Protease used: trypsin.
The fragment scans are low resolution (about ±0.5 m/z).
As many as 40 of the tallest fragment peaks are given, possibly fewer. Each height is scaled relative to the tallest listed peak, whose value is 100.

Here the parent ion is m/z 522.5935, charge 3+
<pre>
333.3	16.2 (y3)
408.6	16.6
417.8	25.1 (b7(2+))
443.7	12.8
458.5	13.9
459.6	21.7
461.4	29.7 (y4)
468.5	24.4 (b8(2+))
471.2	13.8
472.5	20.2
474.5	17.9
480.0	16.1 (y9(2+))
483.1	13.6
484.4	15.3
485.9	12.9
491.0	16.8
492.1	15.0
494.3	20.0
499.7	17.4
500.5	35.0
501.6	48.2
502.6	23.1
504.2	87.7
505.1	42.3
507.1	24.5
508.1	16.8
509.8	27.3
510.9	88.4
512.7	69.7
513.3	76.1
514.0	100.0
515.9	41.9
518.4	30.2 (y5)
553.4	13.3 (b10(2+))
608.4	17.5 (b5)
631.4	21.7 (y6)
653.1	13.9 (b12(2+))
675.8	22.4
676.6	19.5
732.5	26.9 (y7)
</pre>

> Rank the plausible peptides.
* LNDHQPETIGQASR: very strong

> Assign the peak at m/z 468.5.
mz=468.5; ion=b8(2+); description=the first 8 residues (LNDHQPET), charge 2+

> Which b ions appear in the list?
b5, b7, b8, b10 and b12.

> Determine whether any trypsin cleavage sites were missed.
No, none.